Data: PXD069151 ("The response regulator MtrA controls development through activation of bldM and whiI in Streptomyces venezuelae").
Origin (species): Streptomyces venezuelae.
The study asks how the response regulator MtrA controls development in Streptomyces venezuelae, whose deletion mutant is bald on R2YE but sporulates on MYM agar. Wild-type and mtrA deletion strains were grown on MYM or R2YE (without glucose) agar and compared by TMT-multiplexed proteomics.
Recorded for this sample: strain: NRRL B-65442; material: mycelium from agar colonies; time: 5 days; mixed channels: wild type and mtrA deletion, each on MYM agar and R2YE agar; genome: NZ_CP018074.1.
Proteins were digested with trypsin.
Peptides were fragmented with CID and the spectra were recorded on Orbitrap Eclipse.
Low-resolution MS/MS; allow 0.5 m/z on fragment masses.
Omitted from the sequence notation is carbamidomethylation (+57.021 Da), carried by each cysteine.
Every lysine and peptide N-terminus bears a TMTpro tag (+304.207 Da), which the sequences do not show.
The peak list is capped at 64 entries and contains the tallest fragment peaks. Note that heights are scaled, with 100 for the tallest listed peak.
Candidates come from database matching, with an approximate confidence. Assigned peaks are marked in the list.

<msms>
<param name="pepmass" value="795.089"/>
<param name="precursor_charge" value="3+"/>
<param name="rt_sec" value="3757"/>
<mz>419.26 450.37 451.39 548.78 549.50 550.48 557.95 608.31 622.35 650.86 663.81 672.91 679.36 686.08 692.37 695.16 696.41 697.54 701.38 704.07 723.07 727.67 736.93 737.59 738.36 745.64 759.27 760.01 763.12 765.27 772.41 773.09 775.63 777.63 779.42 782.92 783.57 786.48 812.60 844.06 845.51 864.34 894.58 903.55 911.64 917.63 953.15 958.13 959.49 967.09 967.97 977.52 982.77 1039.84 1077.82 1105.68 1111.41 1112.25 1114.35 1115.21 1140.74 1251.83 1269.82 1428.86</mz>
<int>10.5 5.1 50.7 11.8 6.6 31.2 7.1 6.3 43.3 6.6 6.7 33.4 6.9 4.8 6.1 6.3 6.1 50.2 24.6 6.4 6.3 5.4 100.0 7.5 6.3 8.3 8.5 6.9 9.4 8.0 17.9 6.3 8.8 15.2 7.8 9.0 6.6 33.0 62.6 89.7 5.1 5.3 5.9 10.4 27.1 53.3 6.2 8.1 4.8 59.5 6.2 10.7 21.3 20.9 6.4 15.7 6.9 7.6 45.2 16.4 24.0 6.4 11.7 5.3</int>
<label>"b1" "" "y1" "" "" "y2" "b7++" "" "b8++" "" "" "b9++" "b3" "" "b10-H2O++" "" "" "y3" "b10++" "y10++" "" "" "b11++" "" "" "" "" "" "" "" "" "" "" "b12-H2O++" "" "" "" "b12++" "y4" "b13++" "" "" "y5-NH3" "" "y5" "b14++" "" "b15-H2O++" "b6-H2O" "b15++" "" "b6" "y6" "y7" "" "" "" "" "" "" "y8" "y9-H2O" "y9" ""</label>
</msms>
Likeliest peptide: NPYNPSHETGAVDFVK
Posterior probability: 99%
Elemental formula: C95[13C]14H165N23[15N]4O32; From protein: Serine protease (DEJ46_26290, A0A5P2AVL0); Species: Streptomyces venezuelae; Neutral mass: 2382.245 Da